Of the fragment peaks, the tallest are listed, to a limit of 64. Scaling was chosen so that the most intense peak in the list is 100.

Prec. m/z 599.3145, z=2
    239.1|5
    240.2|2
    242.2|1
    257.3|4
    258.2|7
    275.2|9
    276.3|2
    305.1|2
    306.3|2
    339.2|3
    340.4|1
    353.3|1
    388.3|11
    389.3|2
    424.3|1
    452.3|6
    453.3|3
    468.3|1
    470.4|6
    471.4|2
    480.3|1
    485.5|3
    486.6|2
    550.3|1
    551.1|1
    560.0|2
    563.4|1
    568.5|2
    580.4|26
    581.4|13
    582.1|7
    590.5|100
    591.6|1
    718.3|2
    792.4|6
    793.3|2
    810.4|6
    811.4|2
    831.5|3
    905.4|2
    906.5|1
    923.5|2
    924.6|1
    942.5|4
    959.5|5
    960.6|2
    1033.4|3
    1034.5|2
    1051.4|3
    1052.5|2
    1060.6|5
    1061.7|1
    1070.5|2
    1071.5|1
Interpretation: HTQLQSDLQK (high, 99%)
Mods: none; Elemental formula: C50H84N16O18; Theoretical neutral mass: 1196.6149 Da; Matched intensity: 76%; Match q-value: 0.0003
Identified fragments: b2 239.1, y2-H2O 257.3, y2-NH3 258.2, y2 275.2, a3 339.2, y3 388.3, y3 iso1 389.3, a4 452.3, a5 580.4, precursor-H2O(2+) 590.5, b7-H2O 792.4, b7 810.4, b7 iso1 811.4, y7 831.5, b8-H2O 905.4, b8 923.5, b8 iso1 924.6, y8-NH3 942.5, y8 959.5, y8 iso1 960.6, b9-H2O 1033.4, b9 1051.4, b9 iso1 1052.5, y9 1060.6, y9 iso1 1061.7

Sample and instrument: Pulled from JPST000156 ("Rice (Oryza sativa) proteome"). Biological source: Oryza sativa. Recorded for this sample: material: undifferentiated cultured cells; extract: tryptic digest. The protein sample was treated with trypsin for digestion. Spectrometer: LTQ Orbitrap. Fragment m/z values are accurate only to about 0.5.